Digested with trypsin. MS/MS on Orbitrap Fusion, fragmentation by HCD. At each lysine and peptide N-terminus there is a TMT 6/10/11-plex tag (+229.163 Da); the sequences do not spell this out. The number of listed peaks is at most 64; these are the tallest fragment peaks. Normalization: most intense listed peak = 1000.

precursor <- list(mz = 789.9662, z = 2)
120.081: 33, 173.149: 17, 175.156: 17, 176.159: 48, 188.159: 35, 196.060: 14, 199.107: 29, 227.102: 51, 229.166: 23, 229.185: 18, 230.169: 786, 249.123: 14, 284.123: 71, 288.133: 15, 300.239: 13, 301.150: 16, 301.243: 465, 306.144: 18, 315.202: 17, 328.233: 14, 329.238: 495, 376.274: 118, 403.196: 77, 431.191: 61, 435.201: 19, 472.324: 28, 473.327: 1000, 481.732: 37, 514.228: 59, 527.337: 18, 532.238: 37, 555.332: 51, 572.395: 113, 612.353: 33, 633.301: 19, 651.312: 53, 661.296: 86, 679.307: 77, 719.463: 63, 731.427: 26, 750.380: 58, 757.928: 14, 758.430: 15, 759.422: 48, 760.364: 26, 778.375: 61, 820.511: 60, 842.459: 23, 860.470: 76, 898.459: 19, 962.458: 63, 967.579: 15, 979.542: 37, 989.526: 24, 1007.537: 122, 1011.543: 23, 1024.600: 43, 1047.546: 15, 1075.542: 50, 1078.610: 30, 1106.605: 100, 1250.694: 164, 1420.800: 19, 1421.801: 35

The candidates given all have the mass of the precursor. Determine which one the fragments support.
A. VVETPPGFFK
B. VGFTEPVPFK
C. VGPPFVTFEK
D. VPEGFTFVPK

Final answer: D, VPEGFTFVPK.

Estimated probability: 99%
Interpreted peaks: F immonium 120.081, internal PE-CO 199.107, internal PE 227.102, tag ion 230.169, internal FT 249.123, internal PEG 284.123, internal GFT-H2O 288.133, a1 301.243, internal GFT 306.144, b1 329.238, y1 376.274, internal PEGF 431.191, y2 473.327, a3 527.337, internal PEGFT 532.238, b3 555.332, y3 572.395, b4 612.353, internal PEGFTF 679.307, y4 719.463, a5 731.427, b5 759.422, y5 820.511, b6-H2O 842.459, b6 860.470, y6 967.579, a7 979.542, b7-H2O 989.526, b7 1007.537, y7 1024.600, a8 1078.610, b8 1106.605, y9 1250.694